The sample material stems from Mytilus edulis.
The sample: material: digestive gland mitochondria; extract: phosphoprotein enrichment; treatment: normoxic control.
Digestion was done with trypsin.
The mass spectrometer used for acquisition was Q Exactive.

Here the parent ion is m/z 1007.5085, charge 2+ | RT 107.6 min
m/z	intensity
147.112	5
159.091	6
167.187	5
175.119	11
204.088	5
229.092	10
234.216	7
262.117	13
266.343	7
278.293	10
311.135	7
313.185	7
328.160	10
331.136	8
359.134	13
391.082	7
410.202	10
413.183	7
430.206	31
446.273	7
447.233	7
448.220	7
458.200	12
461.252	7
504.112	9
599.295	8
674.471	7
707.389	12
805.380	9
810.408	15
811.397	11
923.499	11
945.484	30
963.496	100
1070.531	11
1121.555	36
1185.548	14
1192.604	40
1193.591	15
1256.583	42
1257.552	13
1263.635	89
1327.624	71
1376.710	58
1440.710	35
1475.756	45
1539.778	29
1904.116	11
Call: FNGGVVIAADM[Oxidation]LGSYGLSAR
Estimated confidence: 99%
Modified residues: oxidation on M11
Error: +1.7 ppm
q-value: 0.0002
Residues whose order the peaks leave open: F1-N2, G3-V5, G13-G16, L17-A19
Fragment matches:
ion	m/z
y1	175.119
int(NGG)	229.092
b2	262.117
int(GGVV)	313.185
int(NGGV)	328.160
b4-NH3	359.134
y4	446.273
b5-NH3	458.200
y8	810.408
y9	923.499
y10	1070.531
y11-CH4SO	1121.555
y11	1185.548
y12	1256.583
y13-CH4SO	1263.635
y13	1327.624
y14-CH4SO	1376.710
y14	1440.710
y15	1539.778